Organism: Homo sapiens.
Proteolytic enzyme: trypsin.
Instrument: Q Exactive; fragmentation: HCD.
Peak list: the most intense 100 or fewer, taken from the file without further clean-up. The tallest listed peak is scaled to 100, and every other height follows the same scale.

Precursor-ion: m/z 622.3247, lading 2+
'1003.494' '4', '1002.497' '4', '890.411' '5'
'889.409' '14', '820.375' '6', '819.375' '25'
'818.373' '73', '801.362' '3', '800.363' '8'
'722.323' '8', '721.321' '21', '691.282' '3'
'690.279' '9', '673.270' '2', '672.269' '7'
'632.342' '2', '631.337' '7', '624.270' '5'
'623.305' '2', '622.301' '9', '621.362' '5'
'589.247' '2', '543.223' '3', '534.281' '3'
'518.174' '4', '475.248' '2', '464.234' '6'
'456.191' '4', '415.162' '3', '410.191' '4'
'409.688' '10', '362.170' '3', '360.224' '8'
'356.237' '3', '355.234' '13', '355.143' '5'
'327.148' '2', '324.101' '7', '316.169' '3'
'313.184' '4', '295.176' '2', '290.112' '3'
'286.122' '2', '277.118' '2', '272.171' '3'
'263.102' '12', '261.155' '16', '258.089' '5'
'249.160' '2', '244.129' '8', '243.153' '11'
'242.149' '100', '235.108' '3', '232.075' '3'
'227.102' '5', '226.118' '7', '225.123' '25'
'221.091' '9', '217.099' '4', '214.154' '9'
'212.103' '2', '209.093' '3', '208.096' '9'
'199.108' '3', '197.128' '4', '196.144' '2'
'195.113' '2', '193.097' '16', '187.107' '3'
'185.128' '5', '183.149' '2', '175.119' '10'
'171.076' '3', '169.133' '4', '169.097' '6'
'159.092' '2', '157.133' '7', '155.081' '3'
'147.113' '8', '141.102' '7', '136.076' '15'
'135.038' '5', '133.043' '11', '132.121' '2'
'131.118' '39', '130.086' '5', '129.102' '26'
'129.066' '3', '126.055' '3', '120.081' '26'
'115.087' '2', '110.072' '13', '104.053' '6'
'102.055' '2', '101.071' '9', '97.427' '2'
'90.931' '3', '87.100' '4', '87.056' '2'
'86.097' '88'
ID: LQIAPPC[+57.0215]TSEK, 99%
Modified residues: carbamidomethylation on C7 | Calculated mass: 1242.6278 Da | Precursor mass error: +5.6 ppm | Cleavages seen: 7 of 10 | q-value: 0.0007 | Protein match: Tumor necrosis factor receptor superfamily member 11A (TNFRSF11A, Q9Y6Q6) | Location: 28-38 | Taxon: Homo sapiens | Precursor neutral mass: 1242.635 Da | Cleavage: one end was not made by the enzyme
What each peak is:
147.113 y1
464.234 y4
624.270 y5
721.321 y6
818.373 y7
409.688 y7++
889.409 y8
1002.497 y9
242.149 b2
355.234 b3
129.102 y1-H2O
130.086 y1-NH3
800.363 y7-H2O
225.123 b2-NH3
214.154 a2
141.102 internal AP-CO
157.133 internal IA-CO
169.097 internal AP
185.128 internal IA
195.113 internal PP
258.089 internal PC[+57.0215]
313.184 internal QIA
355.143 internal PPC[+57.0215]
456.191 internal PPC[+57.0215]T
543.223 internal PPC[+57.0215]TS
672.269 internal PPC[+57.0215]TSE
86.097 imm. L/I
101.071 imm. Q
102.055 imm. E
133.043 imm. C(cam)
87.100 imm. L/I iso1
243.153 b2 iso1
356.237 b3 iso1
410.191 y7++ iso1
673.270 internal PPC[+57.0215]TSE iso1
722.323 y6 iso1
801.362 y7-H2O iso1
819.375 y7 iso1
820.375 y7 iso2
890.411 y8 iso1
1003.494 y9 iso1